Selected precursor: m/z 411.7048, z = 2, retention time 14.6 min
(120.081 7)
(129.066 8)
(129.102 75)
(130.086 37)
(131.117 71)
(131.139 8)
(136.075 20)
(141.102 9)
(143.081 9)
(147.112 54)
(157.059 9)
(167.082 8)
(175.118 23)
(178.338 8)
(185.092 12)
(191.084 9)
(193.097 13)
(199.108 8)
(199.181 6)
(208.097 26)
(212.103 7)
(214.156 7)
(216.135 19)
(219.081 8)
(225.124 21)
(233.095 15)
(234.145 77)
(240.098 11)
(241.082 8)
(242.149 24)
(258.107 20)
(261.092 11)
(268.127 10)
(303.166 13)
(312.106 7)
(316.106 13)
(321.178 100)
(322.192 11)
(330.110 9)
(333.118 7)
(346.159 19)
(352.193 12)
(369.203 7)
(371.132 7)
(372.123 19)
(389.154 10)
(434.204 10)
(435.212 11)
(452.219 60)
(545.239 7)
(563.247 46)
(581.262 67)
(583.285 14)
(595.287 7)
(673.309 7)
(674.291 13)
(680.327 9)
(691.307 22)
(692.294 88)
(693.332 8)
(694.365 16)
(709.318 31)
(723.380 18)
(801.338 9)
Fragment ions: y1-H2O = 129.102 | y1-NH3 = 130.086 | y1 = 147.112 | int MS-CO = 191.084 | a2 = 214.156 | y2-H2O = 216.135 | int MS = 219.081 | b2-NH3 = 225.124 | int EM-CO = 233.095 | y2 = 234.145 | int QE-H2O = 240.098 | b2 = 242.149 | int QE = 258.107 | int EM = 261.092 | y3-H2O = 303.166 | y3 = 321.178 | y6-H2O 2+ = 346.159 | y4-H2O = 434.204 | y4 = 452.219 | y5-H2O = 563.247 | y5 = 581.262 | y6-H2O = 691.307 | y6-NH3 = 692.294 | y6 = 709.318
Match: LQEMSSK - confident
Modified residues: none
Formula: C33H59N9O13S
Mass error: -0.3 ppm
Backbone bonds with an ion: 6 of 6
Protein: Fatty acid synthase (Fasn, P19096)
Protein's organism: Mus musculus
Precursor neutral mass: 821.395 Da
Order not fixed by the main ion series: none

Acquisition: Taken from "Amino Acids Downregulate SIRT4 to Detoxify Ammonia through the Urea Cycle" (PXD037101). Sample organism: Mus musculus. The study asks how amino acids regulate ammonia removal and shows that SIRT4 removes lysine carbamylation from ornithine transcarbamylase (OTC K307) to inactivate it. These two runs are carbamyl-lysine-enriched peptide analyses of mouse liver, used to screen for carbamylated proteins. Proteolytic enzyme: trypsin. MS/MS on Orbitrap Fusion Lumos, fragmentation by HCD.